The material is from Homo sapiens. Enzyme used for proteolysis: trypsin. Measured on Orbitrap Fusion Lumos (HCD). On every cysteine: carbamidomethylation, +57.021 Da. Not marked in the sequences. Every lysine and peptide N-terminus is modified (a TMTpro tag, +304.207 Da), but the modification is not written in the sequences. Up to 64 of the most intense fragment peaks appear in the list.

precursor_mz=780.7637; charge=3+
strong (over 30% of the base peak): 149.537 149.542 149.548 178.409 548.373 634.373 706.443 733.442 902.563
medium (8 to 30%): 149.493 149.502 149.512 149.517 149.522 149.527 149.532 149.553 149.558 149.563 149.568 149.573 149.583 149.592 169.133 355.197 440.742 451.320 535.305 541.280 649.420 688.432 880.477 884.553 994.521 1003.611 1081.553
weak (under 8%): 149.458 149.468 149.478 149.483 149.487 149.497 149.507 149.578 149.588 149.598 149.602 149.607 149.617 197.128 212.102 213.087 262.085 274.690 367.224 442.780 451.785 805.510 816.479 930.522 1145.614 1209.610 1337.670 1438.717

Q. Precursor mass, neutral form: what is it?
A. 2339.269 Da. Working: subtract the proton mass 1.00728 from the m/z, then multiply by 3.

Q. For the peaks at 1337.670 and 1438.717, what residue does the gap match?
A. A residue mass of 101.048, that of threonine (T), matches the observed gap of 101.047.

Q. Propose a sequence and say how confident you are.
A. {"TEVVM[Oxidation]NSQQTPVGTPK": 0.99}

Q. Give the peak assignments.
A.
* 548.373 = y(2)
* 733.442 = b(4)
* 902.563 = y(6)
* 706.443 = y(4)
* 634.373 = b(3)
* 880.477 = b(5)
* 535.305 = b(2)
* 169.133 = internal PV-CO
* 451.320 = y(1)
* 884.553 = y(6)-H2O
* 994.521 = b(6)
* 1081.553 = b(7)
* 688.432 = y(4)-H2O
* 649.420 = y(3)
* 355.197 = internal TPVG
* 1003.611 = y(7)
* 451.785 = y(6)++
* 197.128 = internal PV
* 1209.610 = b(8)
* 816.479 = b(5)-CH4SO
* 262.085 = internal M[Oxidation]N
* 805.510 = y(5)
* 1337.670 = b(9)
* 930.522 = b(6)-CH4SO
* 442.780 = y(6)-H2O++
* 274.690 = y(2)++
* 1145.614 = b(8)-CH4SO
* 1438.717 = b(10)

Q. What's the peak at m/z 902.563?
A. The peak at m/z 902.563 belongs to y(6), i.e. the last 6 residues (PVGTPK), charge 1+.